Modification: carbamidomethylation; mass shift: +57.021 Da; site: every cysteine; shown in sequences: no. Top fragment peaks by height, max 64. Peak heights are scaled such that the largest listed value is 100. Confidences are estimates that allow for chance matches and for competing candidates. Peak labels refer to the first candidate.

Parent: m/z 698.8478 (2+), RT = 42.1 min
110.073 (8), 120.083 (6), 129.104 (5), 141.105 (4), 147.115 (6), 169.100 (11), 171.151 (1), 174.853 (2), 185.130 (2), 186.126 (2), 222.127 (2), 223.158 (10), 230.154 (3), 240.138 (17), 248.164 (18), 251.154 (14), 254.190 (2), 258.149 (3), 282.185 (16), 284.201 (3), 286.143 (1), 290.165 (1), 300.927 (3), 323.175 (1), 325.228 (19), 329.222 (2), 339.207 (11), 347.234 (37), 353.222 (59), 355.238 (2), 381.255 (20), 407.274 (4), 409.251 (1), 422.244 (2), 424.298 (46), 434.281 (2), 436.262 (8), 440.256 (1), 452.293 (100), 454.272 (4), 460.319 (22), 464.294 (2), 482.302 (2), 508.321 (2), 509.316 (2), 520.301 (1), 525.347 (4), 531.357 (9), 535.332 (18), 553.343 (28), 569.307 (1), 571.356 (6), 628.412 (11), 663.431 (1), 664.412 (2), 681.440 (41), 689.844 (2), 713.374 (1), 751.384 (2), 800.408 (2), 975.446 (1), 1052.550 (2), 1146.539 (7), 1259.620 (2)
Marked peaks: y1 (147.115); y3 (422.244); y4 (569.307); y6 (713.374); y7 (800.408); y10 (1146.539); y11 (1259.620); b2 (251.154); b9 (975.446); y1-H2O (129.104); y2-NH3 (258.149); a2 (223.158); prec-H2O 2+ (689.844); immonium H (110.073); immonium F (120.083)
Peptide: HLTNMSGSFFQK
Match probability: 0.90
Molecular formula: C62H93N17O18S
Monoisotopic mass: 1395.6605 Da
Precursor mass error: +14.7 ppm
Matched intensity: 11%
Backbone bonds with an ion: 7 of 11
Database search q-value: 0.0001

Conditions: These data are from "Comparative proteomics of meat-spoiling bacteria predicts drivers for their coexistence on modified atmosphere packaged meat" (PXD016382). Sample conditions: material: bacterial cells; medium: meat simulation medium; time: exponential growth phase. enzyme=trypsin. The instrument in this experiment was Q Exactive HF-X; ions were fragmented by HCD.